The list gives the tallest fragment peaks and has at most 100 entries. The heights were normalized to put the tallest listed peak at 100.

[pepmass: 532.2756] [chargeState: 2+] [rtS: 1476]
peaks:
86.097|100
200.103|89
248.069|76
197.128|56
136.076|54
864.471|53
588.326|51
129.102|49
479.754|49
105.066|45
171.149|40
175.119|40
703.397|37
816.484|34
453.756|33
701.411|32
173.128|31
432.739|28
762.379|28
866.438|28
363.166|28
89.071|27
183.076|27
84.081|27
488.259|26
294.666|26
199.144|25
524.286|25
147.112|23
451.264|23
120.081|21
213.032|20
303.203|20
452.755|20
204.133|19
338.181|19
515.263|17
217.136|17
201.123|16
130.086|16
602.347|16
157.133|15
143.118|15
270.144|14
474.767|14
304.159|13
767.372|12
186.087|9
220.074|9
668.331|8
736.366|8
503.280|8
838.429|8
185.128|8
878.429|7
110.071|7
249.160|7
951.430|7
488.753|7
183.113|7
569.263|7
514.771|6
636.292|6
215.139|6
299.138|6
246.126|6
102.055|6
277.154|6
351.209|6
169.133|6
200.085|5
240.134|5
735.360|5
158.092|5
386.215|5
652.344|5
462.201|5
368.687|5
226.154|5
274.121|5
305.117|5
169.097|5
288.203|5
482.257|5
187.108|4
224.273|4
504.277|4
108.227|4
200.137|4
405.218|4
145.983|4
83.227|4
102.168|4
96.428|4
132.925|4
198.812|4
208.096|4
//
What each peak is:
mz,ion
147.112,y1 +K
204.133,y2 +G
303.203,y3 +V
503.280,y5 +AE
602.347,y6 +V
703.397,y7 +T
816.484,y8 +L
488.753,y9^2 +C[+57.0215]
248.069,b2 +SC[+57.0215]
462.201,b4 +LT
129.102,y1-H2O
130.086,y1-NH3
187.108,y2-NH3
479.754,y9-H2O^2
220.074,a2
84.081,imm(K-NH3)
86.097,imm(L/I)
102.055,imm(E)
Best candidate: SC[+57.0215]LTVAEVGK (0.99)
PTMs: carbamidomethylation on C2 | Elemental formula: C44H78N12O16S | Backbone bonds with an ion: 8 of 9 | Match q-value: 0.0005 | Stretches of unproven order: A6-E7

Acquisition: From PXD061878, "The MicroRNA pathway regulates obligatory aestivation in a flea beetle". Sample source (organism): Psylliodes chrysocephalus. Sample conditions: material: whole body, adult females (pool of 4). Proteins were proteolysed with trypsin. Spectra from Q Exactive, fragmentation method HCD.